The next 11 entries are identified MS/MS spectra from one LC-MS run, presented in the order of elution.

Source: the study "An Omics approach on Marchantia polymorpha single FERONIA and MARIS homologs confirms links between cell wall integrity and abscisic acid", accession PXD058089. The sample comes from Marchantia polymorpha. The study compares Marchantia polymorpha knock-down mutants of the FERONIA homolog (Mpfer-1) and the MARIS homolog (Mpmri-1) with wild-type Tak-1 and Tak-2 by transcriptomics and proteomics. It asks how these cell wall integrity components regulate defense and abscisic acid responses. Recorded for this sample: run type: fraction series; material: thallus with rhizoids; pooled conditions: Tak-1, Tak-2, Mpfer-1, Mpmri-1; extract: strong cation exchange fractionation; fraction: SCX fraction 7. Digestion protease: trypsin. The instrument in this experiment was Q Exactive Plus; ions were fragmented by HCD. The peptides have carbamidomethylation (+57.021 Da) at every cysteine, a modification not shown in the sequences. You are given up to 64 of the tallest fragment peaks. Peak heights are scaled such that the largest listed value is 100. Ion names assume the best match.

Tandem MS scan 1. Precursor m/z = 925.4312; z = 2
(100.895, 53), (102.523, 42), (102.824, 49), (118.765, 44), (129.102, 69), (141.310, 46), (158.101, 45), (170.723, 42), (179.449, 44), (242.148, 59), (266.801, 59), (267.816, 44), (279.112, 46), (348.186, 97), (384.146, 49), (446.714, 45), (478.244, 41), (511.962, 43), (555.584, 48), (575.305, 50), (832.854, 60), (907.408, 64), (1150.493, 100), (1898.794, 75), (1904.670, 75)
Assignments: 348.186 y3, 575.305 y5, 1150.493 y9, 832.854 y15++, 242.148 b3, 129.102 y1-H2O
Best hit: LAGATADVHCYDVQSNK via the M+1 peak - 0.85
Neutral mass: 1848.848 Da (M+1 peak)
Order not fixed by the main ion series: L1-A2, A4-V8, H9-D12, V13-Q14, S15-K17

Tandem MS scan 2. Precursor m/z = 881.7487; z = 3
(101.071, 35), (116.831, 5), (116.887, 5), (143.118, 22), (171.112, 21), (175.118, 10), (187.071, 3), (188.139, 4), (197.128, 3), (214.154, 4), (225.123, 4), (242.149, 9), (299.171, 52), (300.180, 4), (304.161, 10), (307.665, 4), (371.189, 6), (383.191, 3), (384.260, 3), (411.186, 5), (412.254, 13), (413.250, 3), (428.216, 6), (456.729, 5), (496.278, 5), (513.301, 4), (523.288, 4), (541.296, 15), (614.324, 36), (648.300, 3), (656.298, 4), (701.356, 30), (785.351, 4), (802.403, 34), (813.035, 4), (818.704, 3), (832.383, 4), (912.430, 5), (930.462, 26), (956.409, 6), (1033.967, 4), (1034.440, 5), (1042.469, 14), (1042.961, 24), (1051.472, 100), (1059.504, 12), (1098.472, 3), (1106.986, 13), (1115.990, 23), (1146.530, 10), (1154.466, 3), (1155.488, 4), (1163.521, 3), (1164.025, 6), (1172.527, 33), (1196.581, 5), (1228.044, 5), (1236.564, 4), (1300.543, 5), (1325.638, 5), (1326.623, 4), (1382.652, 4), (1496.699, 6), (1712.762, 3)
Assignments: 175.118 y1, 304.161 y2, 614.324 y5, 307.665 y5++, 701.356 y6, 802.403 y7, 930.462 y8, 1059.504 y9, 1146.530 y10, 1051.472 y19++, 1115.990 y20++, 1172.527 y21++, 1236.564 y22++, 171.112 b2, 299.171 b3, 412.254 b4, 541.296 b5, 1196.581 b11, 1325.638 b12, 1382.652 b13, 1496.699 b14, 1712.762 b16, 456.729 y8-H2O++, 1042.469 y9-NH3, 1042.961 y19-NH3++, 1106.986 y20-H2O++, 1163.521 y21-H2O++, 1164.025 y21-NH3++, 1228.044 y22-NH3++, 523.288 b5-H2O, 143.118 a2, 384.260 a4, 513.301 a5, 187.071 internal EG, 214.154 internal LQ-CO, 242.149 internal LQ, 371.189 internal QLE, 656.298 internal PGRSEE, 101.071 immonium Q
Best hit: GLQLEPGRSEEEGNSEQTSPNVER via the M+1 peak - 0.99
Neutral mass: 2642.224 Da (M+1 peak)
Order not fixed by the main ion series: G1-L2, P6-E11, P20-V22

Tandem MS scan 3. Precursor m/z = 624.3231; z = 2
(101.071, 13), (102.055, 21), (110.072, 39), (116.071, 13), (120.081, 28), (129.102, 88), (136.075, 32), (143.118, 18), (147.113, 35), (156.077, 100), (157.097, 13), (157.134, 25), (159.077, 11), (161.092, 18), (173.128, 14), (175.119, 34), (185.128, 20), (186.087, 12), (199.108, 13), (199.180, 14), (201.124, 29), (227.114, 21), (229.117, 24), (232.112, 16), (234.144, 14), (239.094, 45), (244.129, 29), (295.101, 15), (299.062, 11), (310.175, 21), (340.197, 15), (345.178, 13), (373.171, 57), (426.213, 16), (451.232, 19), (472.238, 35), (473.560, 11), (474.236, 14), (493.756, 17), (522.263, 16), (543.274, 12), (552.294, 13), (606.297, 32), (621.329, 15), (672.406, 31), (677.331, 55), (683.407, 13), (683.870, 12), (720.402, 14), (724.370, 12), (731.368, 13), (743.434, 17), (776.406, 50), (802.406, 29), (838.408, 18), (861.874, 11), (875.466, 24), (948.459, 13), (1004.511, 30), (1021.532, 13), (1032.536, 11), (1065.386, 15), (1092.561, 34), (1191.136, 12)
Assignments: 156.077 y1, 227.114 y2, 340.197 y3, 606.297 y5, 677.331 y6, 776.406 y7, 875.466 y8, 1004.511 y9, 552.294 y10++, 244.129 b3, 373.171 b4, 472.238 b5, 1021.532 b10, 1092.561 b11, 451.232 y4-H2O, 493.756 y9-H2O++, 345.178 a4, 102.055 immonium E, 110.072 immonium H
Best hit: SGVEVVAHELAH - 0.99
Precursor error: +0.8 ppm
Neutral mass: 1246.632 Da
Order not fixed by the main ion series: S1-G2, H8-E9

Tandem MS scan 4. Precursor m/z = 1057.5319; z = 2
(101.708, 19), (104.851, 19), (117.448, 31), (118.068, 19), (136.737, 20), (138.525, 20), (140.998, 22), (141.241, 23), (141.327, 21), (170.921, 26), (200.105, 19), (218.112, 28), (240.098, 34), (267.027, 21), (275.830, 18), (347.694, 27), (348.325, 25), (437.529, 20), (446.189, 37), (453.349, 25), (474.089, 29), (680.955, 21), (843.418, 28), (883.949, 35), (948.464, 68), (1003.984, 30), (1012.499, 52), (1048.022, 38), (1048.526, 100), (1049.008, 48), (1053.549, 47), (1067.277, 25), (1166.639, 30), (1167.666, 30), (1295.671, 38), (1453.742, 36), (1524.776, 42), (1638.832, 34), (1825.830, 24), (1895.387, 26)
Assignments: 218.112 y2, 446.189 b4, 843.418 b7, 1053.549 b9, 1166.639 b10, 1295.671 b11, 1453.742 b13, 1524.776 b14, 1638.832 b15, 883.949 b16++, 948.464 b17++, 1012.499 b18++, 1003.984 b18-NH3++, 1048.022 p-H2O++, 1048.526 p-NH3++
Best hit: SKDDLRQPLLEASANQEQA via the M+1 peak - 0.99
Neutral mass: 2113.049 Da (M+1 peak)
Order not fixed by the main ion series: S1-D4, L5-Q7, P8-L9, A12-S13

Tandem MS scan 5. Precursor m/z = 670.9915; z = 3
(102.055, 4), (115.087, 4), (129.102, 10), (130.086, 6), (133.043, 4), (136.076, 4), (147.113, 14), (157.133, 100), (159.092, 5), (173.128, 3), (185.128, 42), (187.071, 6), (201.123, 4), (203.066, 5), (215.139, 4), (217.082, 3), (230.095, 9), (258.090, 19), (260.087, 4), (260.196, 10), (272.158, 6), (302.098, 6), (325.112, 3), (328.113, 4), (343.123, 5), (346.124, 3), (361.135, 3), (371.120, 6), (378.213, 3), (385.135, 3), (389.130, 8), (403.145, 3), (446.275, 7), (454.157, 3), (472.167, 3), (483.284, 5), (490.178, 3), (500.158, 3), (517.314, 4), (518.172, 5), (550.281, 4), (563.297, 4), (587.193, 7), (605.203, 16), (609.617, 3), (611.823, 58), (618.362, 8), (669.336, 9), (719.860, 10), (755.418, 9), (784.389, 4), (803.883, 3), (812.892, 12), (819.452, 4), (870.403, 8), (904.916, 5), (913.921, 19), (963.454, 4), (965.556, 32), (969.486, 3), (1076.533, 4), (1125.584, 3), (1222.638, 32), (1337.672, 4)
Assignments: 147.113 y1, 260.196 y2, 446.275 y3, 517.314 y4, 618.362 y5, 755.418 y6, 378.213 y6++, 965.556 y8, 483.284 y8++, 1125.584 y9, 563.297 y9++, 1222.638 y10, 611.823 y10++, 1337.672 y11, 669.336 y11++, 719.860 y12++, 812.892 y14++, 870.403 y15++, 913.921 y16++, 609.617 y16+++, 185.128 b2, 272.158 b3, 129.102 y1-H2O, 130.086 y1-NH3, 803.883 y14-H2O++, 904.916 y16-H2O++, 157.133 a2, 173.128 internal LS-CO, 187.071 internal GE, 201.123 internal LS, 203.066 internal SN(deam), 217.082 internal TD, 230.095 internal PC-CO, 258.090 internal PC, 260.087 internal SN(deam)G, 302.098 internal N(deam)GE, 328.113 internal ETD-H2O, 346.124 internal ETD, 389.130 internal SN(deam)GE, 403.145 internal N(deam)GET, 102.055 immonium E, 133.043 immonium C(cam), 159.092 immonium W
Best hit: ALSN(deam)GETDPCPLHTAWLK - 0.90
Precursor error: +0.5 ppm
Neutral mass: 2009.953 Da
Order not fixed by the main ion series: A1-L2, G5-E6, P11-L12

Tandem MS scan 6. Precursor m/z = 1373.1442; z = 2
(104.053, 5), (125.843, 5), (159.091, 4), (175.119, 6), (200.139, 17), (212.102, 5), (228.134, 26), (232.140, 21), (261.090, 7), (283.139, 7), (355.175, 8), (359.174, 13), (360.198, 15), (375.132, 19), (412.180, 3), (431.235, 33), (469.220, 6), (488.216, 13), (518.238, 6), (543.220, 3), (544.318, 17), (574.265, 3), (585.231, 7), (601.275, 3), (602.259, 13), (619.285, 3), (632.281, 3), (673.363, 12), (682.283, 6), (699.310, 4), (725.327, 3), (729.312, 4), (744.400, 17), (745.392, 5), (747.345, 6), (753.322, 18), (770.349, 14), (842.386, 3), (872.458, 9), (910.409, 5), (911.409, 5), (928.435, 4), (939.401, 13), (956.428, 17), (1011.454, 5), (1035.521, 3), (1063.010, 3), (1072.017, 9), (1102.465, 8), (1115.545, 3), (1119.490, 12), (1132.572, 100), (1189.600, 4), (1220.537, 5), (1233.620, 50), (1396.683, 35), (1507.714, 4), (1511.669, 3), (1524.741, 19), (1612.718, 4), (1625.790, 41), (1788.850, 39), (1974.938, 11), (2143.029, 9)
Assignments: 175.119 y1, 232.140 y2, 360.198 y3, 431.235 y4, 544.318 y5, 673.363 y6, 744.400 y7, 872.458 y8, 1035.521 y9, 1132.572 y10, 1233.620 y11, 1396.683 y12, 1524.741 y13, 1625.790 y14, 1788.850 y15, 1974.938 y16, 2143.029 y18, 1072.017 y18++, 228.134 b2, 359.174 b3, 488.216 b4, 602.259 b5, 699.310 b6, 770.349 b7, 956.428 b8, 1119.490 b9, 1220.537 b10, 1511.669 b12, 1612.718 b13, 1115.545 y10-NH3, 1507.714 y13-NH3, 1063.010 y18-H2O++, 585.231 b5-NH3, 682.283 b6-NH3, 753.322 b7-NH3, 939.401 b8-NH3, 1102.465 b9-NH3, 200.139 a2, 574.265 a5, 928.435 a8, 212.102 internal NP, 261.090 internal ME, 283.139 internal NPA, 355.175 internal PAW, 375.132 internal MEN, 412.180 internal ENPA, 469.220 internal NPAW, 518.238 internal PAWY, 619.285 internal PAWYT, 747.345 internal PAWYTQ, 104.053 immonium M, 159.091 immonium W
Best hit: NIMENPAWYTQYTPYQAEIAQGR via the M+1 peak - 0.99
Neutral mass: 2744.274 Da (M+1 peak)
Order not fixed by the main ion series: N1-I2

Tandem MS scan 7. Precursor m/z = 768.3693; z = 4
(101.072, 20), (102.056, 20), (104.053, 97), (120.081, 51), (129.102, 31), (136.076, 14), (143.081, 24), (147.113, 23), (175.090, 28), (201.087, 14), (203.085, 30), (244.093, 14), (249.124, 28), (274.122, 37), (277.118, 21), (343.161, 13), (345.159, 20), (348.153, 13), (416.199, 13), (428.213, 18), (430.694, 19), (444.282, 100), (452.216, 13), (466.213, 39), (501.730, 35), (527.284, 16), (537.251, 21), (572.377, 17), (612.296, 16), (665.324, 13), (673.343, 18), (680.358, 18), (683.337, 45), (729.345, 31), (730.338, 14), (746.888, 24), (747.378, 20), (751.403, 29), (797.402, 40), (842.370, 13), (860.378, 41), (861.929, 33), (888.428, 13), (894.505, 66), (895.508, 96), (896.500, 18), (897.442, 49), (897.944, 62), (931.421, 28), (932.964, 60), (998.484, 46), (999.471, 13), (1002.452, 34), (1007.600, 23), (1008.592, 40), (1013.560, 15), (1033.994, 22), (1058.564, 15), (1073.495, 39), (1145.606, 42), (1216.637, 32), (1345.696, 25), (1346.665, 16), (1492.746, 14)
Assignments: 147.113 y1, 444.282 y4, 572.377 y5, 1058.564 y9, 1145.606 y10, 1216.637 y11, 1345.696 y12, 673.343 y12++, 1492.746 y13, 746.888 y13++, 797.402 y14++, 861.929 y15++, 897.442 y16++, 932.964 y17++, 998.484 y18++, 1033.994 y19++, 729.345 b7, 860.378 b8, 430.694 b8++, 931.421 b9, 466.213 b9++, 1002.452 b10, 501.730 b10++, 1073.495 b11, 537.251 b11++, 129.102 y1-H2O, 888.428 y16-H2O++, 842.370 b8-H2O, 102.056 a1, 143.081 internal AA, 175.090 internal AM-CO, 201.087 internal EA, 203.085 internal AM, 249.124 internal TF, 274.122 internal AAM, 277.118 internal FE, 343.161 internal EAAA, 345.159 internal AAAM, 348.153 internal FEA, 104.053 immonium M, 120.081 immonium F, 897.944 y16++ isotope
Best hit: EKEEAAAMAAAMAAETFEASDEELKPSIK via the M+2 peak - 0.99
Neutral mass: 3069.448 Da (M+2 peak)
Order not fixed by the main ion series: E1-A7, D21-L24, P26-I28

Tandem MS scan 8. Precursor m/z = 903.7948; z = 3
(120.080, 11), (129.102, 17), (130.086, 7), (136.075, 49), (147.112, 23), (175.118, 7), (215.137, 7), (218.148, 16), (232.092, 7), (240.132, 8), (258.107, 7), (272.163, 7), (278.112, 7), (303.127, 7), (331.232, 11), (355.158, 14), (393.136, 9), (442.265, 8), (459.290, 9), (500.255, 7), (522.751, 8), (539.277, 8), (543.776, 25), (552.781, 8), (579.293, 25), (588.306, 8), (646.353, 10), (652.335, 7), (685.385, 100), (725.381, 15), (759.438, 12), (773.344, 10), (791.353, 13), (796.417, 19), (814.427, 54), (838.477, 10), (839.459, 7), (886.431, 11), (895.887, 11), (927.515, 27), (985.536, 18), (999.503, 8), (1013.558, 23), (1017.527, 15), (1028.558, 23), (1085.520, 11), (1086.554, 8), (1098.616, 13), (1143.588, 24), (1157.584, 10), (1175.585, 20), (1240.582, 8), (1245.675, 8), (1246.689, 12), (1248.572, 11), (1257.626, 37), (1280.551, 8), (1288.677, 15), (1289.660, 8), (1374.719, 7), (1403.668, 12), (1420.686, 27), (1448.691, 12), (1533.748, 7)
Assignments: 147.112 y1, 218.148 y2, 331.232 y3, 459.290 y4, 685.385 y6, 814.427 y7, 927.515 y8, 1028.558 y9, 1143.588 y10, 1257.626 y11, 1420.686 y12, 791.353 b7, 1017.527 b9, 552.781 b10++, 1175.585 b11, 588.306 b11++, 1288.677 b12, 129.102 y1-H2O, 130.086 y1-NH3, 442.265 y4-NH3, 796.417 y7-H2O, 1403.668 y12-NH3, 240.132 b2-H2O, 773.344 b7-H2O, 886.431 b8-H2O, 999.503 b9-H2O, 500.255 b9-H2O++, 1086.554 b10-H2O, 543.776 b10-H2O++, 1157.584 b11-H2O, 579.293 b11-H2O++, 215.137 internal TI, 258.107 internal EQ, 278.112 internal YN, 355.158 internal PEQ, 393.136 internal YND, 539.277 internal PEQLA, 136.075 immonium Y
Best hit: EKEM(ox)ASVLISALYNDTIEPEQLAK via the M+1 peak - 0.99
Neutral mass: 2708.363 Da (M+1 peak)
Order not fixed by the main ion series: E1-V7, P19-E20

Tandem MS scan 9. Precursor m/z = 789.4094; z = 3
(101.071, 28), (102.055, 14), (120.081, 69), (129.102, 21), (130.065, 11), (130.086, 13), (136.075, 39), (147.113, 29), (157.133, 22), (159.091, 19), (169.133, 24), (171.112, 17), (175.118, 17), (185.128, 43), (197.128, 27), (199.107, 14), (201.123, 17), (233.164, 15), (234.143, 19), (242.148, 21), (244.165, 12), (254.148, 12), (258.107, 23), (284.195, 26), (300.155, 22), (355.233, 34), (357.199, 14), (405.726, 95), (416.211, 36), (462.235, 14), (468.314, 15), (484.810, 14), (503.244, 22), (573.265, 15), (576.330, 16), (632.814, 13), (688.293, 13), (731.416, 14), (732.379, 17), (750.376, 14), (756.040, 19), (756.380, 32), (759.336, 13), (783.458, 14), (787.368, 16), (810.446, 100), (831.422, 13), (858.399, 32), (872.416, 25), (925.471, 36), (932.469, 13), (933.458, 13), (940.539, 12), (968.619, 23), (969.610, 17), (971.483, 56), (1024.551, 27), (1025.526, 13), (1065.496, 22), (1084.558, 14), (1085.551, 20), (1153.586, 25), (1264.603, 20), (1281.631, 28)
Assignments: 147.113 y1, 234.143 y2, 576.330 y6, 357.199 y7++, 810.446 y8, 405.726 y8++, 925.471 y9, 1024.551 y10, 1153.586 y11, 1281.631 y12, 197.128 b2, 787.368 b7, 858.399 b8, 971.483 b9, 1084.558 b10, 129.102 y1-H2O, 130.086 y1-NH3, 201.123 y4-NH3++, 1264.603 y12-NH3, 632.814 y12-NH3++, 1025.526 y19-H2O++, 169.133 a2, 157.133 internal AL-CO, 171.112 internal PT-CO, 185.128 internal AL, 199.107 internal PT, 242.148 internal IQ, 258.107 internal QE, 300.155 internal PTT, 355.233 internal LIQ, 573.265 internal PTTCL, 688.293 internal PTTCLD, 101.071 immonium Q, 102.055 immonium E
Best hit: VPTTCLDALIQEVDPHASALSK via the M+1 peak - 0.99
Neutral mass: 2365.206 Da (M+1 peak)
Order not fixed by the main ion series: V1-P2, T3-D7, A17-L20

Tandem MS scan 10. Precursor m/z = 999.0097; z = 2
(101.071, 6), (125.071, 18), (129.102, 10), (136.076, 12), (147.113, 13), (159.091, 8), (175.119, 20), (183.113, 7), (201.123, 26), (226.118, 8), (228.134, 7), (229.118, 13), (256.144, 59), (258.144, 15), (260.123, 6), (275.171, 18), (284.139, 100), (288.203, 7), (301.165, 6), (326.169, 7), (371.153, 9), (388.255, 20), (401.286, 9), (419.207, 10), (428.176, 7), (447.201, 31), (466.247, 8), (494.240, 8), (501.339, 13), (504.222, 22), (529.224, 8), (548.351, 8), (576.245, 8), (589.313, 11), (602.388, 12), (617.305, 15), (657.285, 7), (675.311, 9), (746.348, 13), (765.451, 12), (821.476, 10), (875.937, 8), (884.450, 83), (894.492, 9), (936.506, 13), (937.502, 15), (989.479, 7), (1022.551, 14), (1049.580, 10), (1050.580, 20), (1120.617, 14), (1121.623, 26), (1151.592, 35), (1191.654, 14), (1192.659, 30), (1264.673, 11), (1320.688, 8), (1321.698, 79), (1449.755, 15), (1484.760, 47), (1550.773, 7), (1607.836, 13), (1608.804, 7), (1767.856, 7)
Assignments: 147.113 y1, 275.171 y2, 388.255 y3, 501.339 y4, 602.388 y5, 765.451 y6, 894.492 y7, 1022.551 y8, 1151.592 y9, 1264.673 y10, 1321.698 y11, 1484.760 y12, 884.450 y14++, 229.118 b2, 326.169 b3, 675.311 b5, 129.102 y1-H2O, 258.144 y2-NH3, 875.937 y14-NH3++, 494.240 b4-H2O, 201.123 a2, 256.144 internal PW-CO, 284.139 internal PW, 447.201 internal PWY, 504.222 internal PWYG, 617.305 internal PWYGI, 746.348 internal PWYGIE, 101.071 immonium Q, 136.076 immonium Y, 159.091 immonium W
Best hit: EVPWYGIEQEYTLLQK via the M+1 peak - 0.99
Neutral mass: 1996.005 Da (M+1 peak)
Order not fixed by the main ion series: E1-V2

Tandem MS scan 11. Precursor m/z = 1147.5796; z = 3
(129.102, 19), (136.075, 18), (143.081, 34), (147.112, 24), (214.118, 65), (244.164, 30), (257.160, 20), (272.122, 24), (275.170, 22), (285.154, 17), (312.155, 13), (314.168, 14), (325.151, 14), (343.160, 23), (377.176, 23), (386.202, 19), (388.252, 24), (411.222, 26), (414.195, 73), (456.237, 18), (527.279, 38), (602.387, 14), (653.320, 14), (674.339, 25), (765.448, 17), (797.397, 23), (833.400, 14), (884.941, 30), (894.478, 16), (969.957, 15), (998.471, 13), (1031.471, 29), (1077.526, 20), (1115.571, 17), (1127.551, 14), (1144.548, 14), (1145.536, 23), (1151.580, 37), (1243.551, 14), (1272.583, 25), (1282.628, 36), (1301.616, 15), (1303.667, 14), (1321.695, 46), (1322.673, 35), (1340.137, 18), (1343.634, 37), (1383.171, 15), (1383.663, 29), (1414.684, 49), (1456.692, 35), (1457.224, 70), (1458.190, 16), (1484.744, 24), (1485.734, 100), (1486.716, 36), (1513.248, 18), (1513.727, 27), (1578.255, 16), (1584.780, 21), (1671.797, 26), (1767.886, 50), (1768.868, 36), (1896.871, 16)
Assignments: 147.112 y1, 275.170 y2, 388.252 y3, 602.387 y5, 765.448 y6, 894.478 y7, 1151.580 y9, 1321.695 y11, 1484.744 y12, 1767.886 y14, 1077.526 y17++, 1282.628 y21++, 1383.171 y23++, 1456.692 y24++, 1513.248 y25++, 143.081 b2, 214.118 b3, 285.154 b4, 414.195 b5, 527.279 b6, 674.339 b7, 1671.797 b16, 1768.868 b17, 884.941 b17++, 1144.548 b21++, 129.102 y1-H2O, 257.160 y2-H2O, 1303.667 y11-H2O, 386.202 a5, 272.122 internal AAE, 312.155 internal PDV, 314.168 internal AEI, 343.160 internal AAAE, 411.222 internal PDVV, 136.075 immonium Y, 1383.663 y23++ isotope
Best hit: AAAAEIFSNPDVVKEEPWYGIEQEYTLLQK via the M+2 peak - 0.99
Neutral mass: 3439.717 Da (M+2 peak)
Order not fixed by the main ion series: S8-N9, P10-V13, K14-E16, G20-I21, E22-Q23, T26-L27